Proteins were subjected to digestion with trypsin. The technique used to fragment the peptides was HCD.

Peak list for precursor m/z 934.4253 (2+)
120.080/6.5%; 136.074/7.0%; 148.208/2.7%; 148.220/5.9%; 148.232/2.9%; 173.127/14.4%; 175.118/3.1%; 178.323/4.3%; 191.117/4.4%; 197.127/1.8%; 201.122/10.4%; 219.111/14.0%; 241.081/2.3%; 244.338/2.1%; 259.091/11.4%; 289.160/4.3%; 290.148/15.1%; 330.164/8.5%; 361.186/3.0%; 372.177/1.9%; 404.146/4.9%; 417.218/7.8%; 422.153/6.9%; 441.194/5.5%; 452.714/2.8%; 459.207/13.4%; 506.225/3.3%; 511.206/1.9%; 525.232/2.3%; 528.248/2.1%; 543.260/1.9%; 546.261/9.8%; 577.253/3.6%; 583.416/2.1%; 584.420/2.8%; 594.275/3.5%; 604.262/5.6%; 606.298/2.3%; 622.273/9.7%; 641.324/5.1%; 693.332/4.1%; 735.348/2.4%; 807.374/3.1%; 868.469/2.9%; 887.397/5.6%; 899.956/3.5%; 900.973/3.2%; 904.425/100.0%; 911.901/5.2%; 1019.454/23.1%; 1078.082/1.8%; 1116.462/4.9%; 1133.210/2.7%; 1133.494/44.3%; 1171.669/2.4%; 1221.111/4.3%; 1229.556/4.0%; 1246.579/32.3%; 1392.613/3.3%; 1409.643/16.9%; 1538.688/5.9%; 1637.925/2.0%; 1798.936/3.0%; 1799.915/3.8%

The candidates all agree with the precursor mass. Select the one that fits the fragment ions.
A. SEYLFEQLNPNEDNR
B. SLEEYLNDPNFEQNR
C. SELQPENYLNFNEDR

Final answer: B, SLEEYLNDPNFEQNR. Matches (b and y ions) = 2 for A, 18 for B and 4 for C.

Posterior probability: 0.99
Annotation: 120.080 imm F, 136.074 imm Y, 173.127 a2, 175.118 y1, 201.122 b2, 241.081 int(EE-H2O), 259.091 int(EE), 289.160 y2, 330.164 b3, 372.177 int(LEE), 404.146 int(EEY-H2O), 417.218 y3, 422.153 int(EEY), 441.194 b4-H2O, 452.714 y7++, 459.207 b4, 506.225 int(YLND), 528.248 y4-H2O, 546.261 y4, 594.275 a5, 604.262 b5-H2O, 622.273 b5, 693.332 y5, 735.348 b6, 807.374 y6, 887.397 y7-NH3, 904.425 y7, 1019.454 y8, 1116.462 y9-NH3, 1133.494 y9, 1229.556 y10-NH3, 1246.579 y10, 1392.613 y11-NH3, 1409.643 y11, 1538.688 y12